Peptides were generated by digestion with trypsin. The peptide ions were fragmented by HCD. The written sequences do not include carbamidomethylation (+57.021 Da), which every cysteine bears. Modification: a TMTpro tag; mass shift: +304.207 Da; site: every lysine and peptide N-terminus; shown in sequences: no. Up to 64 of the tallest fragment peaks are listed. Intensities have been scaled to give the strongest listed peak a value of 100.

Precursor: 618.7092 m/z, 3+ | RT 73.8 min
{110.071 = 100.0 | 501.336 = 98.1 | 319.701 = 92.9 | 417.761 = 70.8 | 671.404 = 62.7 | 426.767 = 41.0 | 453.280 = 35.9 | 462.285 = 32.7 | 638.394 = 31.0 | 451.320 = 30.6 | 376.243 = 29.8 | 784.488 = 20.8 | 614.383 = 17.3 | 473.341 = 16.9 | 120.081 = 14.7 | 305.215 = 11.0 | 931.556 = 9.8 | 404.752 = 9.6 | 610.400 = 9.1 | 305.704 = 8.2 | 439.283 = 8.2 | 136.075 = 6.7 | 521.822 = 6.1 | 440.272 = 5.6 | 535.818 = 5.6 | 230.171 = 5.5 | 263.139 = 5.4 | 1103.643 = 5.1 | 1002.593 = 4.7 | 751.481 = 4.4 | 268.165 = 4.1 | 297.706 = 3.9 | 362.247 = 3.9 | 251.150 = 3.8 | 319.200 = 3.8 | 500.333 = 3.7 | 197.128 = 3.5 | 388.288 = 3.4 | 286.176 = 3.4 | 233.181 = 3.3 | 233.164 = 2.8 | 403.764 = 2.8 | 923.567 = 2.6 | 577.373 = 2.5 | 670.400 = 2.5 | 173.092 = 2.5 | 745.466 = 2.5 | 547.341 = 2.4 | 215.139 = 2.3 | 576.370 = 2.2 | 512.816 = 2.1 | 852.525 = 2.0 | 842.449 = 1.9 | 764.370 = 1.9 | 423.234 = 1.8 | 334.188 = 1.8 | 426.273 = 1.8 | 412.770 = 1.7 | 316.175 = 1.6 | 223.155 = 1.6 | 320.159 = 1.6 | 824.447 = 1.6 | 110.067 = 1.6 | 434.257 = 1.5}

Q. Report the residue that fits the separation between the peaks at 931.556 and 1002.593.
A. The gap is 71.037, which matches alanine (A), residue mass 71.037.

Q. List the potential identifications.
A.
- PVHLTAFLGYK (confidence 0.99)

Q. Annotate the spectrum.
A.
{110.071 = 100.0 H immonium | 501.336 = 98.1 b2 | 319.701 = 92.9 b3(2+) | 417.761 = 70.8 b5-H2O(2+) | 671.404 = 62.7 y3 | 426.767 = 41.0 b5(2+) | 453.280 = 35.9 b6-H2O(2+) | 462.285 = 32.7 b6(2+) | 638.394 = 31.0 b3 | 451.320 = 30.6 y1 | 376.243 = 29.8 b4(2+) | 784.488 = 20.8 y4 | 614.383 = 17.3 y2 | 473.341 = 16.9 a2 | 120.081 = 14.7 F immonium | 305.215 = 11.0 tag ion | 931.556 = 9.8 y5 | 404.752 = 9.6 ? | 610.400 = 9.1 a3 | 305.704 = 8.2 ? | 439.283 = 8.2 ? | 136.075 = 6.7 Y immonium | 521.822 = 6.1 ? | 440.272 = 5.6 ? | 535.818 = 5.6 b7(2+) | 230.171 = 5.5 ? | 263.139 = 5.4 ? | 1103.643 = 5.1 y7 | 1002.593 = 4.7 y6 | 751.481 = 4.4 b4 | 268.165 = 4.1 internal-LTA-H2O | 297.706 = 3.9 ? | 362.247 = 3.9 ? | 251.150 = 3.8 internal-HL | 319.200 = 3.8 ? | 500.333 = 3.7 ? | 197.128 = 3.5 internal-LT-H2O | 388.288 = 3.4 ? | 286.176 = 3.4 internal-LTA | 233.181 = 3.3 ? | 233.164 = 2.8 ? | 403.764 = 2.8 ? | 923.567 = 2.6 b6 | 577.373 = 2.5 ? | 670.400 = 2.5 ? | 173.092 = 2.5 internal-TA | 745.466 = 2.5 ? | 547.341 = 2.4 ? | 215.139 = 2.3 internal-LT | 576.370 = 2.2 ? | 512.816 = 2.1 ? | 852.525 = 2.0 b5 | 842.449 = 1.9 ? | 764.370 = 1.9 ? | 423.234 = 1.8 internal-HLTA | 334.188 = 1.8 ? | 426.273 = 1.8 ? | 412.770 = 1.7 ? | 316.175 = 1.6 ? | 223.155 = 1.6 internal-HL-CO | 320.159 = 1.6 internal-TAF | 824.447 = 1.6 ? | 110.067 = 1.6 ? | 434.257 = 1.5 ?}

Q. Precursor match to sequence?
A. With a calculated m/z of 618.7093, the error comes to -0.1 ppm.

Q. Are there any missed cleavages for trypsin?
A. No.

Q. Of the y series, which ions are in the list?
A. y1, y2, y3, y4, y5, y6 and y7.